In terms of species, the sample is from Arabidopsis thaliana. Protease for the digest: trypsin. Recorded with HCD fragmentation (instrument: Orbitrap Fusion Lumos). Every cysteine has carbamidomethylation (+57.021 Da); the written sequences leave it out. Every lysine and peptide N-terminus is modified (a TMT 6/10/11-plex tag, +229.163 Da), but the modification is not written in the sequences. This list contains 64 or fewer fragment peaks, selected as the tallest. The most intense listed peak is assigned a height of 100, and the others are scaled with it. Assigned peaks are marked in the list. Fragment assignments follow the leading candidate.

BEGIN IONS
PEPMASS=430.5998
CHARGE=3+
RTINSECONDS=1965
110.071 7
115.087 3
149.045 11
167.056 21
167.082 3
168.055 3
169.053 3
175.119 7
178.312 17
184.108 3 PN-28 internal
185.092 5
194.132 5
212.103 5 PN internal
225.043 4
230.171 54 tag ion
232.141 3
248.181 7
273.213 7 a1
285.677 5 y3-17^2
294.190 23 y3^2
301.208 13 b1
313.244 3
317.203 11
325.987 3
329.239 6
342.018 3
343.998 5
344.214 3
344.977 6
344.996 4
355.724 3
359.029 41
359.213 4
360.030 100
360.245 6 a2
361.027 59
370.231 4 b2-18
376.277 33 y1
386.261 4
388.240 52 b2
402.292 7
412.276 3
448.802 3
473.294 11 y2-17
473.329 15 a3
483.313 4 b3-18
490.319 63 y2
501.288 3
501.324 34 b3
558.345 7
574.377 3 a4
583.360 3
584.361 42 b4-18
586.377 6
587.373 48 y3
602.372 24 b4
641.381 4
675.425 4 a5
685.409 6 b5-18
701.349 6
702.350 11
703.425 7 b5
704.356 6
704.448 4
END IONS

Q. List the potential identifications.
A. {"ASITTPNK": 0.99}

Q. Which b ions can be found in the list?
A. b1, b2, b3, b4 and b5.

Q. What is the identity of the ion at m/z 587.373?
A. For m/z 587.373, the assignment is y3: the last 3 residues (PNK), charge 1+.

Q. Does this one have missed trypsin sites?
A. No.

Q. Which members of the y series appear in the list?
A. y1, y2 and y3.